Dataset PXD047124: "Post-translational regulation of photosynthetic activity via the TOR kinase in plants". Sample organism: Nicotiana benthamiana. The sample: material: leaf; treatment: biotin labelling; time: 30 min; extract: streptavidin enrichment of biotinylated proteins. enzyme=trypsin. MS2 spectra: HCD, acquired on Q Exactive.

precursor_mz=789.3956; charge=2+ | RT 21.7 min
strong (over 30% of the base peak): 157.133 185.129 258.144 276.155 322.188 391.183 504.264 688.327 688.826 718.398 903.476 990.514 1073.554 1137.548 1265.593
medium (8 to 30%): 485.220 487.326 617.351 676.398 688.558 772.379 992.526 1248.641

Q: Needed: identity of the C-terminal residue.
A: K = lysine.

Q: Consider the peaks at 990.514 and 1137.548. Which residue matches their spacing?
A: That is a gap of 147.034, so it matches methionine (M) with oxidation (residue mass 147.035).

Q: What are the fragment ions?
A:
| m/z | ion |
|---|---|
| 504.264 | y4+ |
| 391.183 | y3+ |
| 157.133 | a2+ |
| 990.514 | y9+ |
| 276.155 | y2+ |
| 718.398 | y6+ |
| 688.826 | y12-NH3++ |
| 1265.593 | y11+ |
| 185.129 | b2+ |
| 258.144 | y2-H2O+ |
| 1137.548 | y10+ |
| 1073.554 | y10-CH4SO+ |
| 688.327 | y12-H2O++ |
| 903.476 | y8+ |
| 617.351 | y5+ |

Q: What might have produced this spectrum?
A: ALQQM(ox)SNATIIDEK
Conf.: confident, 99%
Close rivals: none

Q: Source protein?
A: Signal recognition particle 54 kDa protein (LOC104216470, A0A1U7VIS1, Nicotiana sylvestris), residues 13 to 26; it is shared, with other genes numbering 6.

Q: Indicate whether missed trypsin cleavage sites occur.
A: There are none.

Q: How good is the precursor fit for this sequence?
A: From the calculated m/z, 789.3956, an error of 0.0 ppm follows.